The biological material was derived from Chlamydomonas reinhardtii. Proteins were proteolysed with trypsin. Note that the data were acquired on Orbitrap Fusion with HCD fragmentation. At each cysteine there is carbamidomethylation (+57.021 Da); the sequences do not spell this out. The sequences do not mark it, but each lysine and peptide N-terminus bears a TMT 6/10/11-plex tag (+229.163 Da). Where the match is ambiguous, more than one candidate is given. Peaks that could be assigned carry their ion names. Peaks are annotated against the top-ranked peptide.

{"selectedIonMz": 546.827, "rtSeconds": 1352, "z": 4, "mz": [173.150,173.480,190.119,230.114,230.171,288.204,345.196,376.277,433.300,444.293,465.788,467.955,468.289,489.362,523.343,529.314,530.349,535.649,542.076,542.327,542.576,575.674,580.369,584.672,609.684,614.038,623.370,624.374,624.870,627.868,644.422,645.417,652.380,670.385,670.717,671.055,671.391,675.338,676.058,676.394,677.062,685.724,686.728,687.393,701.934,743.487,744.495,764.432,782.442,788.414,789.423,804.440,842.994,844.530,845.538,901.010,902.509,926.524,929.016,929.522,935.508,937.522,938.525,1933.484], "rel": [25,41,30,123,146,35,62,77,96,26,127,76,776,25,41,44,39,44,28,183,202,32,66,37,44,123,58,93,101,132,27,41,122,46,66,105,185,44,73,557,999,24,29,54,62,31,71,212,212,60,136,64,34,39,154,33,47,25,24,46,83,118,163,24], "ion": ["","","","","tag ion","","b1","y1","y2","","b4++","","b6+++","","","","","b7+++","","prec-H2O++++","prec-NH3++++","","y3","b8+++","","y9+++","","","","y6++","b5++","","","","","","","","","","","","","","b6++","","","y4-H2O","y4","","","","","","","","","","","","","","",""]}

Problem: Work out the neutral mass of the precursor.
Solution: 2183.279 Da, i.e. (m/z − 1.00728) × 4.

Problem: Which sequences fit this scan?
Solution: DLKDKDW[Oxidation]FGK [90%]

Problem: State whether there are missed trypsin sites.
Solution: 2 found, after K3 and K5.